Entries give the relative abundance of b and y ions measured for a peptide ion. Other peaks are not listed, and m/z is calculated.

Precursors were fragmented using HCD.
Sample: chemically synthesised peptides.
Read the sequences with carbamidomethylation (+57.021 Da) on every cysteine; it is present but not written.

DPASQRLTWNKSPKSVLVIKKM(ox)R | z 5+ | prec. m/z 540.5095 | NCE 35
175.119 999 y1
213.087 716 b2
225.628 51 y3++
284.124 839 b3
289.676 216 y4++
322.154 140 y2
328.162 47 b6++
346.218 229 y5++
371.156 52 b4
395.752 111 y6++
438.948 300 y11+++
450.249 567 y3
452.294 160 y7++
467.959 214 y12+++
545.344 353 y9++
548.671 74 y14+++
578.344 508 y4
609.392 250 y10++
649.336 75 b11++
657.918 452 y11++
691.428 231 y5
701.434 251 y12++
790.497 134 y6
1089.681 45 y9

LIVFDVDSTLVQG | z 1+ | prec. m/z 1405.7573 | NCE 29
227.175 266 b2
326.244 295 b3
588.339 734 b5
687.408 489 b6
802.435 999 b7
990.514 521 b9
1103.598 265 b10

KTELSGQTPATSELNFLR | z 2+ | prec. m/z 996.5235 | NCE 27
175.119 151 y1
230.150 39 b2
288.203 44 y2
359.193 115 b3
435.271 56 y3
472.277 158 b4
549.314 64 y4
559.309 130 b5
616.330 64 b6
662.398 105 y5
744.389 214 b7
791.441 51 y6
817.431 72 y15++
845.436 415 b8
878.473 111 y7
881.952 28 y16++
932.476 55 y17++
979.521 139 y8
1013.526 39 b10
1050.558 45 y9
1114.574 38 b11
1147.611 999 y10
1248.658 281 y11
1330.649 19 b13
1376.717 61 y12
1433.738 115 y13
1520.770 88 y14

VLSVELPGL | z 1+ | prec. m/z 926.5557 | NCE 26
189.123 5 y2
213.160 52 b2
286.176 672 y3
300.192 63 b3
399.260 409 y4
528.303 999 y5
627.371 19 y6
641.387 833 b6
714.403 21 y7
738.440 51 b7
795.461 39 b8

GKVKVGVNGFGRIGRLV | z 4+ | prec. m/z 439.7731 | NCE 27
118.086 116 y1
186.124 225 b2
231.170 30 y2
256.681 20 b5++
285.192 86 b3
334.726 22 b7++
363.549 17 y10+++
385.753 76 y7++
391.748 21 b8++
413.287 37 b4
438.266 32 b13+++
444.293 34 y4
448.602 23 y13+++
459.288 103 y8++
487.798 500 y9++
491.300 431 y14+++
512.355 24 b5
524.323 687 y15+++
544.820 919 y10++
557.377 20 y5
567.021 28 y16+++
569.377 70 b6
594.354 78 y11++
600.354 40 b12++
622.865 702 y12++
668.445 47 b7
672.399 999 y13++
736.446 57 y14++

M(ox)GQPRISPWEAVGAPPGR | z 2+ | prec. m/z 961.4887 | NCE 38
175.119 664 y1
329.193 97 y3
426.246 999 y4
497.283 92 y5
554.305 281 y6
653.373 90 y7
724.410 518 y8
786.393 101 b7
795.431 167 y15++
887.971 698 y17++
1136.585 746 y11
1223.617 461 y12
1336.701 157 y13

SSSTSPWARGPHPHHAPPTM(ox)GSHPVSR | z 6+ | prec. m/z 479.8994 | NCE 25
175.071 608 b2
175.119 65 y1
229.640 404 y4++
262.151 45 y2
361.219 47 y3
370.196 129 y7++
394.529 867 y11+++
418.208 61 y12+++
443.714 409 y8++
458.272 389 y4
463.895 148 y13+++
494.237 222 y9++
541.932 206 y15+++
542.764 384 y10++
565.270 149 b16+++
591.290 999 y11++
626.809 141 y12++
743.353 52 b14++

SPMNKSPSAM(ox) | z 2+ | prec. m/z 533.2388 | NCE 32
166.053 999 y1
185.092 325 b2
237.090 255 y2
316.133 53 b3
324.122 36 y3
415.197 29 b8++
421.175 479 y4
430.175 94 b4
450.716 24 b9++
489.723 326 y9++
508.207 173 y5
558.270 163 b5
636.302 137 y6
645.302 140 b6
742.355 36 b7
750.345 343 y7
829.387 87 b8
881.386 288 y8
900.424 84 b9